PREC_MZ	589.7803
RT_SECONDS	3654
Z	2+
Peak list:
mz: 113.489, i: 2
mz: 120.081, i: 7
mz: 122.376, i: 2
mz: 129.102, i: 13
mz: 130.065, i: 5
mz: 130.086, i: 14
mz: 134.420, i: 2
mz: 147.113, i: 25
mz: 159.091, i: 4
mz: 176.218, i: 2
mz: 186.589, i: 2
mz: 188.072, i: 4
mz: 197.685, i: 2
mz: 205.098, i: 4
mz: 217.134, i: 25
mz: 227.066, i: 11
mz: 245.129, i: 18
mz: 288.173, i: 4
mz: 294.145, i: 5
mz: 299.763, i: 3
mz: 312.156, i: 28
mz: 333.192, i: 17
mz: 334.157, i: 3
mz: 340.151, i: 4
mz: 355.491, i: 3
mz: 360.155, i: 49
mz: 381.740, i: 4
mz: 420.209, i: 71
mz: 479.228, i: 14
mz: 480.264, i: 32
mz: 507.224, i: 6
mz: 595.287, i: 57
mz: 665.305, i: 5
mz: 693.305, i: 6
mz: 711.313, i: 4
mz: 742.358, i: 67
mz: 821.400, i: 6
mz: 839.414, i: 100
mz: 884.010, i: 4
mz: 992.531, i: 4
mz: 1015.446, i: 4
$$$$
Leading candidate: [-17.0265]-QDIPFDFWK - 0.99
Mass error: +1.4 ppm | Matched intensity: 88% | Bond coverage: 7 of 8 | Protein match: Ectonucleoside triphosphate diphosphohydrolase 6 (ENTPD6, O75354) | Precursor neutral mass: 1177.546 Da | Residues whose order the peaks leave open: Q1-D2
Fragment matches:
147.113  y1+
333.192  y2+
480.264  y3+
595.287  y4+
742.358  y5+
839.414  y6+
420.209  y6++
227.066  b2+
340.151  b3+
129.102  y1-H2O+
130.086  y1-NH3+
821.400  y6-H2O+
312.156  a3+
217.134  internal PF-CO
245.129  internal PF
334.157  internal FW
360.155  internal PFD
507.224  internal PFDF
693.305  internal PFDFW
120.081  imm F
159.091  imm W

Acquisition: Organism: Homo sapiens. Digested with trypsin. The data were collected using HCD fragmentation.